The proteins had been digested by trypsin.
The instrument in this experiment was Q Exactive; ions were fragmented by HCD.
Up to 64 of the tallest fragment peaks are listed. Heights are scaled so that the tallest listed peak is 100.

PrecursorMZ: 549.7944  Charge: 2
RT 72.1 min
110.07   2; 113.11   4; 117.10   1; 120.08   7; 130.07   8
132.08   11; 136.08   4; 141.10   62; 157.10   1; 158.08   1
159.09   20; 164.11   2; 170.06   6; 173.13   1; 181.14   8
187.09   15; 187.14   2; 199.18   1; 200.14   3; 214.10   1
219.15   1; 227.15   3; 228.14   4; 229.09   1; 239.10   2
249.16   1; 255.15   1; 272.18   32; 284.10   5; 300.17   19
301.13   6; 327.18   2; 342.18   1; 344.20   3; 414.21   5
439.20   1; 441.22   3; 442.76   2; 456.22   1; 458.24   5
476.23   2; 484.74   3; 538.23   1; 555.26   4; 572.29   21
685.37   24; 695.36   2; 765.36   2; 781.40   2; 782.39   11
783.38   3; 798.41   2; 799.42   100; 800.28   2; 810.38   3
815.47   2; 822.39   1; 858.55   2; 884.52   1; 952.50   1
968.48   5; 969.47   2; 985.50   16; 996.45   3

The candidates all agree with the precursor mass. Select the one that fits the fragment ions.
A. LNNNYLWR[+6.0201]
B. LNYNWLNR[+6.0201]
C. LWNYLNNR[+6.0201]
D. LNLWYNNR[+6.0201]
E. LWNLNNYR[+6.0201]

E fits best.

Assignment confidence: confident
Fragment ions: 181.14 = y_1, 344.20 = y_2, 458.24 = y_3, 572.29 = y_4, 685.37 = y_5, 799.42 = y_6, 985.50 = y_7, 300.17 = b_2, 414.21 = b_3, 164.11 = y_1-NH3, 327.18 = y_2-NH3, 441.22 = y_3-NH3, 555.26 = y_4-NH3, 782.39 = y_6-NH3, 968.48 = y_7-NH3, 484.74 = y_7-NH3 2+, 272.18 = a_2, 200.14 = int(NL-CO), 228.14 = int(NL), 229.09 = int(NN), 301.13 = int(WN), 342.18 = int(NLN), 456.22 = int(NLNN), 136.08 = imm(Y), 159.09 = imm(W)